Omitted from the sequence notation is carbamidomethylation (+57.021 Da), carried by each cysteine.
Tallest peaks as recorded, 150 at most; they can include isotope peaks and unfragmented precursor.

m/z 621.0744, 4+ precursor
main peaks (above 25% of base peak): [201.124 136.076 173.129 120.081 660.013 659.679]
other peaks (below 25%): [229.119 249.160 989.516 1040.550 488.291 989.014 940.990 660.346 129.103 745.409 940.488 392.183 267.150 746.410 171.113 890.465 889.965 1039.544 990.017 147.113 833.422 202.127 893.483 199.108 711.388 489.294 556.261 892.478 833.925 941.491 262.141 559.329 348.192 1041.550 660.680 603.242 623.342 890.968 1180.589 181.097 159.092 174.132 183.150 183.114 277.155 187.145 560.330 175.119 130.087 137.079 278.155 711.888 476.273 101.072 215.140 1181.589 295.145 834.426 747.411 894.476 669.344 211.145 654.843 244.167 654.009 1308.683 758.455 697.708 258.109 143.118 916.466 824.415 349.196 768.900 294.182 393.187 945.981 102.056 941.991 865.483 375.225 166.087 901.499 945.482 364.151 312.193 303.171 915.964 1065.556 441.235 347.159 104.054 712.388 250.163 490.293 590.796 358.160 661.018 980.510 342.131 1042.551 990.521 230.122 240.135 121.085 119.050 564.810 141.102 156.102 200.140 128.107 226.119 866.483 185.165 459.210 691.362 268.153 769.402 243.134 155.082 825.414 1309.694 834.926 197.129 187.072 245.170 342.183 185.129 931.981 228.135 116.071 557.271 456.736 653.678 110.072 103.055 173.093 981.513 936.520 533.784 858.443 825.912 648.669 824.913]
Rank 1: DLYLPTIEDIKDEANKFTIDK, near certain
Monoisotopic mass: 2480.2686 Da; Error: -0.1 ppm; Intensity explained: 68%; Order not fixed by the main ion series: D1-L2, N15-K16
Ion assignments:
102.056 → Imm-E
120.081 → Imm-F
121.085 → Imm-F isotope
129.103 → y1-H2O
130.087 → y1-NH3
136.076 → Imm-Y
137.079 → Imm-Y isotope
147.113 → y1
171.113 → int. PT-CO
181.097 → int. PT-H2O
183.150 → int. LP-CO
187.145 → int. TI-CO
197.129 → int. TI-H2O
199.108 → int. PT
201.124 → a2
202.127 → a2 isotope
211.145 → int. LP
215.140 → int. TI
229.119 → b2
230.122 → b2 isotope
243.134 → int. IE
249.160 → int. LY-CO
250.163 → int. LY-CO isotope
262.141 → y2
277.155 → int. LY
294.182 → int. LPT-H2O
303.171 → y5-H2O^2
312.193 → int. LPT
358.160 → int. IED
375.225 → y3
392.183 → b3
393.187 → b3 isotope
441.235 → int. PTIE
459.210 → int. TIED
476.273 → y4
556.261 → int. PTIED
590.796 → y10^2
623.342 → y5
654.843 → y11^2
659.679 → y17^3
660.013 → y17^3 isotope
660.346 → y17^3 2nd isotope
660.680 → y17^3 3rd isotope
669.344 → b17^3
711.388 → y12^2
711.888 → y12^2 isotope
712.388 → y12^2 2nd isotope
768.900 → y13^2
769.402 → y13^2 isotope
824.415 → y14-H2O^2
824.913 → y14-H2O^2 isotope
825.414 → y14-H2O^2 2nd isotope
825.912 → y14-H2O^2 3rd isotope
833.422 → y14^2
833.925 → y14^2 isotope
834.426 → y14^2 2nd isotope
834.926 → y14^2 3rd isotope
865.483 → y7
866.483 → y7 isotope
889.965 → y15^2
890.465 → y15^2 isotope
890.968 → y15^2 2nd isotope
931.981 → y16-NH3^2
936.520 → y8
940.488 → y16^2
940.990 → y16^2 isotope
941.491 → y16^2 2nd isotope
941.991 → y16^2 3rd isotope
980.510 → y17-NH3^2
989.014 → y17^2
989.516 → y17^2 isotope
990.017 → y17^2 2nd isotope
990.521 → y17^2 3rd isotope
1065.556 → y9
1180.589 → y10
1181.589 → y10 isotope
1308.683 → y11
1309.694 → y11 isotope

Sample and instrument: Sample organism: Homo sapiens. Recorded for this sample: material: kidney tissue; method: LC-MS/MS, Q Exactive HF. The protein sample was treated with trypsin for digestion. For these spectra the fragmentation method was HCD.